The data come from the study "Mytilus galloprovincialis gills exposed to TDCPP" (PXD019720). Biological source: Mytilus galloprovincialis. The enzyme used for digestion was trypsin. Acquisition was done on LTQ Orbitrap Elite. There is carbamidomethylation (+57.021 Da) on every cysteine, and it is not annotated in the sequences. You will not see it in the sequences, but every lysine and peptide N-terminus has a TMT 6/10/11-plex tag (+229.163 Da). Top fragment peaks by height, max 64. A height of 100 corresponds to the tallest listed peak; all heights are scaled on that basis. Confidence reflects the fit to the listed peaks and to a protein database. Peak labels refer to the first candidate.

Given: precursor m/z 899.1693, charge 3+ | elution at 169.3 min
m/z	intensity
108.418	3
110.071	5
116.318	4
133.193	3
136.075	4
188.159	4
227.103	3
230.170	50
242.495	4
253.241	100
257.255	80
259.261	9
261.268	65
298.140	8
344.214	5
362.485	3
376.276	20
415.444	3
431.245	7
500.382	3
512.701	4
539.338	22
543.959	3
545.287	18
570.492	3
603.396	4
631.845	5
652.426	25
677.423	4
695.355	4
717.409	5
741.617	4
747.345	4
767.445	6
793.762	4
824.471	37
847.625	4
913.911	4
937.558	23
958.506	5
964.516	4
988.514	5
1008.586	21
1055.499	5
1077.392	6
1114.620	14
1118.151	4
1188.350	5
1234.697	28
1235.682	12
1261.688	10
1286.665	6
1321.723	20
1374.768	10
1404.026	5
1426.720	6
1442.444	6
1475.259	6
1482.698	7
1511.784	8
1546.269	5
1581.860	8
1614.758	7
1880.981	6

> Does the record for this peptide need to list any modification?
No, nothing to report.

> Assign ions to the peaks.
376.276: y1 +K; 539.338: y2 +Y; 652.426: y3 +L; 767.445: y4 +D; 824.471: y5 +G; 937.558: y6 +L; 1008.586: y7 +A; 1234.697: y9 +PE; 1321.723: y10 +S; 1581.860: y12 +FL; 344.214: b1 +N; 431.245: b2 +S; 545.287: b3 +N; 1114.620: b6 +PKD; 1261.688: b7 +F; 1374.768: b8 +L; 298.140: int PEA; 717.409: int PKDF; 136.075: Imm-Y; 230.170: intact tag

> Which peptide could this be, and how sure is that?
NSNPKDFLSPEALGDLYK
Assignment confidence: 99%

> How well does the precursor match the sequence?
We calculate m/z 899.1685, so the error is +0.9 ppm.

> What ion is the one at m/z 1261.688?
The peak at m/z 1261.688 comes from b7, that is, the first 7 residues (NSNPKDF), charge 1+.

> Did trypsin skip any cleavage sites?
1 left uncut: after K5.

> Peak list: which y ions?
y1, y2, y3, y4, y5, y6, y7, y9, y10 and y12.